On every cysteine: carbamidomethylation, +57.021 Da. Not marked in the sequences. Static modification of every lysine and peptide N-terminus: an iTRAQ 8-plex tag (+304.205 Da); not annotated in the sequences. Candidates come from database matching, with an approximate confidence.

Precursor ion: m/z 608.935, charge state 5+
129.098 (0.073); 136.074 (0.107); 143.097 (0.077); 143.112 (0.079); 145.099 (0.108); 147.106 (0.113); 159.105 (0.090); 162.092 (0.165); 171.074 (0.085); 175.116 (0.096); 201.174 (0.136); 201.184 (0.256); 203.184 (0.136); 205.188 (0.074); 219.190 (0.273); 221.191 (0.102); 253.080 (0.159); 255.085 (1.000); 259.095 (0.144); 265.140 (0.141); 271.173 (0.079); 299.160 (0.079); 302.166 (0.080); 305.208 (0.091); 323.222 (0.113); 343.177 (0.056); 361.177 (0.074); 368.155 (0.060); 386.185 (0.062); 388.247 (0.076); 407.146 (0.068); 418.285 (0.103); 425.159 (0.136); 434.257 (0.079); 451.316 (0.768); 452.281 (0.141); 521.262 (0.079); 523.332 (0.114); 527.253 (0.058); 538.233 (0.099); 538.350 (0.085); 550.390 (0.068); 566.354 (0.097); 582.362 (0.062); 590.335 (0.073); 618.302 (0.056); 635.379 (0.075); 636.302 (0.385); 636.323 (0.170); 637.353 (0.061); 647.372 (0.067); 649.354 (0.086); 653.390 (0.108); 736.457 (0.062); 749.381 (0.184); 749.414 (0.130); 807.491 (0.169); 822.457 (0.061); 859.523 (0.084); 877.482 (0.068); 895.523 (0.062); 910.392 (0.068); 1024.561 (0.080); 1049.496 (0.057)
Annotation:
mz,ion
451.316,y1
636.323,b3
807.491,y5
452.281,y6-NH3++
749.414,b4
550.390,y2
736.457,y4
1049.496,b8
618.302,b3-H2O
Assignment: TN(deam)DLAGDGTTTSVVLAQGLIAEGVK with an M+1 precursor (likely) / TN(deam)DLAGDGTTTSVVLAQ(deam)GLIAEGVK (long shot)

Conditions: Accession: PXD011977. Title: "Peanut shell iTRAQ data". Species sampled: Arachis hypogaea. Sample conditions: run type: fraction series; material: shell; extract: high-pH reversed-phase peptide fraction; itraq channels: mixed treatment conditions. Enzyme used for proteolysis: trypsin. The mass spectrometer was TripleTOF 5600.